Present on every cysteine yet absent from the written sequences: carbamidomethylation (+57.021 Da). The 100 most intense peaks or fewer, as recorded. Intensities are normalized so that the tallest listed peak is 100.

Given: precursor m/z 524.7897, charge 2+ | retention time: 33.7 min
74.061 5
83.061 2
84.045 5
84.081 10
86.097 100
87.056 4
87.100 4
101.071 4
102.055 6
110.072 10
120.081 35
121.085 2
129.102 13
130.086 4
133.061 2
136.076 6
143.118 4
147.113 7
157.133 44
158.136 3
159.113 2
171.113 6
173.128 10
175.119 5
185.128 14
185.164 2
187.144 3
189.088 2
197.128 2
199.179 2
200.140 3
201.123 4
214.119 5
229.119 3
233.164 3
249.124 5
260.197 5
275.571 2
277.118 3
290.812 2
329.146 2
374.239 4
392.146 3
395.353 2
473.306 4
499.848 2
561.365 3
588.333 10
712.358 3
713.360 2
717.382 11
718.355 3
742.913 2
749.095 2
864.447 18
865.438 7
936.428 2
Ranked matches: {"ALFEDVNIK": "confident"}
Molecular formula: C48H77N11O15
Mass error: +4.6 ppm
Matched intensity: 75%
Protein's organism: Anaerostipes caccae
Neutral mass: 1047.565 Da
Labelled peaks:
86.10 → immonium L/I
157.13 → a2
120.08 → immonium F
864.45 → y7
185.13 → b2
129.10 → y1-18
717.38 → y6
588.33 → y5
84.08 → immonium K-17
147.11 → y1
102.06 → immonium E
214.12 → int(VN)
84.05 → immonium E-18
249.12 → int(FE-28)
260.20 → y2
87.10 → immonium L/I isotope
130.09 → y1-17
374.24 → y3
87.06 → immonium N
473.31 → y4
392.15 → int(FED)
277.12 → int(FE)
158.14 → a2 isotope
121.09 → immonium F isotope
329.15 → int(DVN)

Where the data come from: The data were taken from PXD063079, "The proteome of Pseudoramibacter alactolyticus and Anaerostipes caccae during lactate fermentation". The study covers Anaerostipes caccae and Pseudoramibacter alactolyticus. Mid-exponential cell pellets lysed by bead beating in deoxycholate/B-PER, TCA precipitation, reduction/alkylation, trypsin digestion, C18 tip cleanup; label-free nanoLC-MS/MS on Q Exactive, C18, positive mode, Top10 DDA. Conditions of this sample: material: cells; time: mid-exponential phase. For digestion, trypsin was used. Instrument: Q Exactive (fragmentation by HCD).